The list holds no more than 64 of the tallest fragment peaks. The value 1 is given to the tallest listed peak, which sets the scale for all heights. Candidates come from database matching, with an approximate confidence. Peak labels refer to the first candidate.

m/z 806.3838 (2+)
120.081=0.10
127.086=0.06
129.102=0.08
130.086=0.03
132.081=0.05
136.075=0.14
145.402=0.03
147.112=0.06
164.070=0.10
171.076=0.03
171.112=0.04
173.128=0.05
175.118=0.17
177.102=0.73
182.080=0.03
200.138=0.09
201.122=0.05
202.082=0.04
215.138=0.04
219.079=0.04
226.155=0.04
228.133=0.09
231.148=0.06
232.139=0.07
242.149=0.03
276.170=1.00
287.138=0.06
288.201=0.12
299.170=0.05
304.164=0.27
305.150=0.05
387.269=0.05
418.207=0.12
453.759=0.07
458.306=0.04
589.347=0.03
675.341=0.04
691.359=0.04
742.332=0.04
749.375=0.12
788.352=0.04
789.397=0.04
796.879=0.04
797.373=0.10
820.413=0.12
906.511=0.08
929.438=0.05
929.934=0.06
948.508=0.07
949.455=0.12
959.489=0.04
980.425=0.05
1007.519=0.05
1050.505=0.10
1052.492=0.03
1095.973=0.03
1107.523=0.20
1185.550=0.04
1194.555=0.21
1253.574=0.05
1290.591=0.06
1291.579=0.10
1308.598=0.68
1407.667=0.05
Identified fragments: 175.118 is y1+ +R, 288.201 is y2+ +L, 387.269 is y3+ +V, 458.306 is y4+ +A, 589.347 is y5+ +M, 749.375 is y6+ +C[Carbamidomethyl], 820.413 is y7+ +A, 949.455 is y8+ +E, 1050.505 is y9+ +T, 1107.523 is y10+ +G, 1194.555 is y11+ +S, 1308.598 is y12+ +N, 1407.667 is y13+ +V, 304.164 is b2+ +[Carbamidomethyl]-FV, 418.207 is b3+ +N, 1290.591 is y12-H2O+, 1291.579 is y12-NH3+, 177.102 is a1+, 276.170 is a2+, 797.373 is precursor-H2O++, 171.112 is int AV, 202.082 is int NS, 120.081 is imm F
Best hit: [Carbamidomethyl]-FVNSGTEAC[Carbamidomethyl]MAVLR
Probability correct: 0.80
Close rivals: none found
Precursor neutral mass: 1610.753 Da

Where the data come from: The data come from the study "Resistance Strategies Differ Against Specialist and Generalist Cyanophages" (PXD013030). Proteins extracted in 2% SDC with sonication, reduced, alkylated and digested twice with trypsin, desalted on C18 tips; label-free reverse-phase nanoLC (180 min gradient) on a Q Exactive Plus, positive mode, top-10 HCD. The sample: organism: Synechococcus; treatment: cyanophage infection. Protease used: trypsin. How were the ions fragmented? By HCD.